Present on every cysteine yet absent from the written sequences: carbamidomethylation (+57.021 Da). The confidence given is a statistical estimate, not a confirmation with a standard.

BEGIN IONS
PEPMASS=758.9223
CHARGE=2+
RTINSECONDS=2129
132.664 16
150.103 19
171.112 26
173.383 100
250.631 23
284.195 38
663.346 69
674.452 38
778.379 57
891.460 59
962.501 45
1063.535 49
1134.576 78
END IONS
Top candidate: VALVATAIDPELHPA
Posterior probability: 99%
Alternative assignments: -
Molecular formula: C69H113N17O21 | Theoretical neutral mass: 1515.8297 Da | Error: +0.2 ppm | Explained intensity: 68% | Bonds covered: 8 of 14 | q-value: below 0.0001 | Protein match: Alanine--tRNA ligase (alaS, A0A0D8FXD1) | Position in protein: 794-808 | Species: Ferrimicrobium acidiphilum | Measured neutral mass: 1515.830 Da
Labelled peaks: 1134.576 [y11], 663.346 [y6], 891.460 [y8], 778.379 [y7], 1063.535 [y10], 962.501 [y9], 284.195 [b3], 171.112 [b2]

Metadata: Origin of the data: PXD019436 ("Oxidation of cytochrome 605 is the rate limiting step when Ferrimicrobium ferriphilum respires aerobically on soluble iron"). The sample was obtained from Ferrimicrobium acidiphilum DSM 19497. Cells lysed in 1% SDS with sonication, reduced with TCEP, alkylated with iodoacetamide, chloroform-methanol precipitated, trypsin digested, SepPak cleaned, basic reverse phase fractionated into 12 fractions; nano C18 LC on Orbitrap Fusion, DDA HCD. Experimental condition: strain: DSM 19497; material: cells. Proteolysis: trypsin. Fragmentation by HCD; spectra measured on Orbitrap Fusion.